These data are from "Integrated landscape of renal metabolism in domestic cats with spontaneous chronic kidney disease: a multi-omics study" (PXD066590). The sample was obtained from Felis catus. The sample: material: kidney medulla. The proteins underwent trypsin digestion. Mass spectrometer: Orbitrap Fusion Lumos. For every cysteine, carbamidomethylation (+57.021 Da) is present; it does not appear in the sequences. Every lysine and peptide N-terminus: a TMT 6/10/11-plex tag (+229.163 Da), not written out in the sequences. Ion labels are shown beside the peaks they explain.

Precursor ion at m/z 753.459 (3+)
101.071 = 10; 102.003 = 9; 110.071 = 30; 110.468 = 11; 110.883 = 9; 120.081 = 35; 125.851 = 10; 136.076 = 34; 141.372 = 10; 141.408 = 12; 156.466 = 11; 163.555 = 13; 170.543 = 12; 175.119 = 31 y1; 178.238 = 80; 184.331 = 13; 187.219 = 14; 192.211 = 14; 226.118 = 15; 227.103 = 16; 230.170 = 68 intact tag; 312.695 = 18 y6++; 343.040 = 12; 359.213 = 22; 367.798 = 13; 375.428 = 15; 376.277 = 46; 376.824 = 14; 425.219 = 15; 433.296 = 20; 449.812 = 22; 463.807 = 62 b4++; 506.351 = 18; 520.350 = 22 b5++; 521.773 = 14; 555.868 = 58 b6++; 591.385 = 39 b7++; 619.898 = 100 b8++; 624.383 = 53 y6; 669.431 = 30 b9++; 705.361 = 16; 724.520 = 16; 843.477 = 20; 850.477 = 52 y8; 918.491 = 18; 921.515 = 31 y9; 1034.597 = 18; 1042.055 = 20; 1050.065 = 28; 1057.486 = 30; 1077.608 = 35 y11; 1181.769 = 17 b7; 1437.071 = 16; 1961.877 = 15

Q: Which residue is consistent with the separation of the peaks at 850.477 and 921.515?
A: Observed difference: 71.038. Matching residue: alanine (A). Residue mass: 71.037.

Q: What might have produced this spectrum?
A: KLPELAAGVAPEPPLAAR 99%

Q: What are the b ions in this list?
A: b4, b5, b6, b7, b8 and b9.

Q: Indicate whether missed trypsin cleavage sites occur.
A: 1 altogether: after K1.